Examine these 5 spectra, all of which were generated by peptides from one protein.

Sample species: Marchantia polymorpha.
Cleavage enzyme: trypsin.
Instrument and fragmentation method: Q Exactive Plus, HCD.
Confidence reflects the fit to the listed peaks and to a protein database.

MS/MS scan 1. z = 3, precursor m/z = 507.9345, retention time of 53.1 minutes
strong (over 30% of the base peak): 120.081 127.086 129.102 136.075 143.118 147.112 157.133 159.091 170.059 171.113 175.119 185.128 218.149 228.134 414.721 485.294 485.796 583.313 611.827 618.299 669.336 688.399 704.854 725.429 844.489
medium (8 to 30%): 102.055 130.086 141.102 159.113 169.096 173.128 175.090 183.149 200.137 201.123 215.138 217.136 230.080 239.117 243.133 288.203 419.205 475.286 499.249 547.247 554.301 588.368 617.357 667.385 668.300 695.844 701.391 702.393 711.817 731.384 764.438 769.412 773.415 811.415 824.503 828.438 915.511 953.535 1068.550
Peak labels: {"147.112": "y1+ +K", "218.149": "y2+ +A", "159.113": "y3++ +V", "475.286": "y5+ +GT", "588.368": "y6+ +L", "725.429": "y7+ +H", "824.503": "y8+ +V", "953.535": "y9+ +E", "583.313": "y11++ +PD", "611.827": "y12++ +G", "669.336": "y13++ +D", "704.854": "y14++ +A", "185.128": "b2+ +IA", "129.102": "y1-H2O+", "130.086": "y1-NH3+", "200.137": "y2-H2O+", "201.123": "y2-NH3+", "695.844": "y14-H2O++", "157.133": "a2+", "102.055": "E immonium"}
Likeliest peptide: IADGPDEVHLGTVAK [0.99]

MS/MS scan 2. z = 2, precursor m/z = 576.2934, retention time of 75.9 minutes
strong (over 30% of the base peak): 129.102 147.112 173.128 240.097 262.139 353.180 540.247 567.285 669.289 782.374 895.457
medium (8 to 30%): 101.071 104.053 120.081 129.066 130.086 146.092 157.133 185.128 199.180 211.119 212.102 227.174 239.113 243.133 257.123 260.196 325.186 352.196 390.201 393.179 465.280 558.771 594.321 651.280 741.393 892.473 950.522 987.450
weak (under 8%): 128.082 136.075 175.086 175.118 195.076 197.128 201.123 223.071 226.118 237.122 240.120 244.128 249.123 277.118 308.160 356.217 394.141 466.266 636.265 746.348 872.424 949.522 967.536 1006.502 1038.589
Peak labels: {"147.112": "y1+ +K", "262.139": "y2+ +D", "393.179": "y3+ +M", "540.247": "y4+ +F", "669.289": "y5+ +E", "782.374": "y6+ +L", "895.457": "y7+ +I", "257.123": "b2+ +QQ", "129.102": "y1-H2O+", "130.086": "y1-NH3+", "244.128": "y2-H2O+", "651.280": "y5-H2O+", "239.113": "b2-H2O+", "240.097": "b2-NH3+", "352.196": "b3-H2O+", "353.180": "b3-NH3+", "465.280": "b4-H2O+", "466.266": "b4-NH3+", "594.321": "b5-H2O+", "741.393": "b6-H2O+", "872.424": "b7-H2O+", "987.450": "b8-H2O+", "101.071": "a1+", "567.285": "precursor-H2O++", "199.180": "internal IL-CO", "227.174": "internal IL", "243.133": "internal LE", "249.123": "internal EF-CO", "277.118": "internal EF", "356.217": "internal ILE", "390.201": "internal LEF", "394.141": "internal FMD", "104.053": "M immonium", "120.081": "F immonium"}
Likeliest peptide: QQILEFMDK [0.99]

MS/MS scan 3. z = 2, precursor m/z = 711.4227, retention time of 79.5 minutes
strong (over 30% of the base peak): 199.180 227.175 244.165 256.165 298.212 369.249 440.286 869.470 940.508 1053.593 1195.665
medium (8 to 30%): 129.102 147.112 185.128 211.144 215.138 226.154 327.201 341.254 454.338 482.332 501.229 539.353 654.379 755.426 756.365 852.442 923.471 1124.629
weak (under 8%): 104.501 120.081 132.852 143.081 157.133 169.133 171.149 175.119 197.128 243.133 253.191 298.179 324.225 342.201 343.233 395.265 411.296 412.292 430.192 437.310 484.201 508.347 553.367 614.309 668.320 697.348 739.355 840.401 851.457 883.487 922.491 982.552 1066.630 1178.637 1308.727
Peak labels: {"147.112": "y1+ +K", "244.165": "y2+ +P", "343.233": "y3+ +V", "440.286": "y4+ +P", "539.353": "y5+ +V", "654.379": "y6+ +D", "755.426": "y7+ +T", "869.470": "y8+ +N", "940.508": "y9+ +A", "1053.593": "y10+ +L", "1124.629": "y11+ +A", "1195.665": "y12+ +A", "227.175": "b2+ +IL", "298.212": "b3+ +A", "369.249": "b4+ +A", "482.332": "b5+ +L", "553.367": "b6+ +A", "883.487": "b9+ +NTD", "982.552": "b10+ +V", "129.102": "y1-H2O+", "226.154": "y2-H2O+", "851.457": "y8-H2O+", "852.442": "y8-NH3+", "922.491": "y9-H2O+", "1178.637": "y12-NH3+", "199.180": "a2+", "341.254": "a4+", "454.338": "a5+", "143.081": "internal AA", "157.133": "internal LA-CO", "169.133": "internal VP-CO", "185.128": "internal LA", "197.128": "internal VP", "256.165": "internal LAA", "327.201": "internal AALA", "430.192": "internal NTDV"}
Likeliest peptide: ILAALANTDVPVPK [0.99]

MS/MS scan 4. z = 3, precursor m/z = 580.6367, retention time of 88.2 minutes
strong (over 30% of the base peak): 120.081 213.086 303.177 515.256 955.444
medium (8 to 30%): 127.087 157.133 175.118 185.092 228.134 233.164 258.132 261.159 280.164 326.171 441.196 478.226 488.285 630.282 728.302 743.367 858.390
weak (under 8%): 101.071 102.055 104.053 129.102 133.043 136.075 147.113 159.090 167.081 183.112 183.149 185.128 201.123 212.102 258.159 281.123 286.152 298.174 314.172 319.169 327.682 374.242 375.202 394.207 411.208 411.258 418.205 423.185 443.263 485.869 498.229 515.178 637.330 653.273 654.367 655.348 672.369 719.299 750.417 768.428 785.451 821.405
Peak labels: {"175.118": "y1+ +R", "303.177": "y2+ +Q", "418.205": "y3+ +D", "515.256": "y4+ +P", "258.132": "y4++", "630.282": "y5+ +D", "743.367": "y6+ +L", "858.390": "y7+ +D", "955.444": "y8+ +P", "478.226": "y8++", "261.159": "b2+ +LF", "374.242": "b3+ +L", "488.285": "b4+ +N", "672.369": "b6+ +PS", "785.451": "b7+ +L", "286.152": "y2-NH3+", "498.229": "y4-NH3+", "655.348": "b6-NH3+", "768.428": "b7-NH3+", "233.164": "a2+", "167.081": "internal PS-H2O", "183.112": "internal SL-H2O", "185.092": "internal PS", "201.123": "internal SL", "212.102": "internal NP", "213.086": "internal PD", "228.134": "internal LN", "280.164": "internal PSL-H2O", "298.174": "internal PSL", "326.171": "internal LPD", "375.202": "internal FLN", "441.196": "internal PDLD", "653.273": "internal PDLDPD", "101.071": "Q immonium", "120.081": "F immonium"}
Likeliest peptide: LFLNPSLPDLDPDQR [0.99]

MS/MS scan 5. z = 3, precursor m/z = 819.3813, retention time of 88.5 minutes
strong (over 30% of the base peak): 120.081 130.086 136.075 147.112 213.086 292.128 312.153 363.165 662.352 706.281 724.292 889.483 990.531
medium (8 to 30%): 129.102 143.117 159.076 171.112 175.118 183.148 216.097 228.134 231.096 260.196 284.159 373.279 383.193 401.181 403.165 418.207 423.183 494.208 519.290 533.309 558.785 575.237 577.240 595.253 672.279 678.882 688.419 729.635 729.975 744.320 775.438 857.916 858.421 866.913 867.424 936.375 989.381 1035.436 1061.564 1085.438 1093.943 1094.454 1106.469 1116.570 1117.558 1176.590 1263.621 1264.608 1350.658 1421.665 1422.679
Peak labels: {"147.112": "y1+ +K", "260.196": "y2+ +I", "373.279": "y3+ +L", "533.309": "y4+ +C[+57.0215]", "662.352": "y5+ +E", "775.438": "y6+ +I", "889.483": "y7+ +N", "990.531": "y8+ +T", "1061.564": "y9+ +A", "1176.590": "y10+ +D", "1263.621": "y11+ +S", "1350.658": "y12+ +S", "866.913": "y16++", "292.128": "b3+ +SGF", "363.165": "b4+ +A", "494.208": "b5+ +M", "595.253": "b6+ +T", "724.292": "b7+ +E", "936.375": "b9+ +PD", "1035.436": "b10+ +V", "1106.469": "b11+ +A", "129.102": "y1-H2O+", "130.086": "y1-NH3+", "857.916": "y16-H2O++", "577.240": "b6-H2O+", "706.281": "b7-H2O+", "143.117": "internal VA-CO", "159.076": "internal AS", "171.112": "internal VA", "213.086": "internal PD", "216.097": "internal TN", "228.134": "internal NI", "231.096": "internal TE", "312.153": "internal PDV", "383.193": "internal PDVA", "403.165": "internal IEC[+57.0215]", "120.081": "F immonium", "858.421": "y16-H2O++ 13C"}
Likeliest peptide: SGFAMTEPDVASSDATNIEC[+57.0215]LIK [0.99]

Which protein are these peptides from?
Acyl-CoA dehydrogenase family member 11 (AXG93_1543s1150, A0A176VXF5).

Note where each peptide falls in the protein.
ILAALANTDVPVPK (92-105), LFLNPSLPDLDPDQR (130-144), QQILEFMDK (400-408), SGFAMTEPDVASSDATNIECLIK (541-563), IADGPDEVHLGTVAK (789-803).

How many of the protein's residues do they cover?
76 of 813 residues (9%).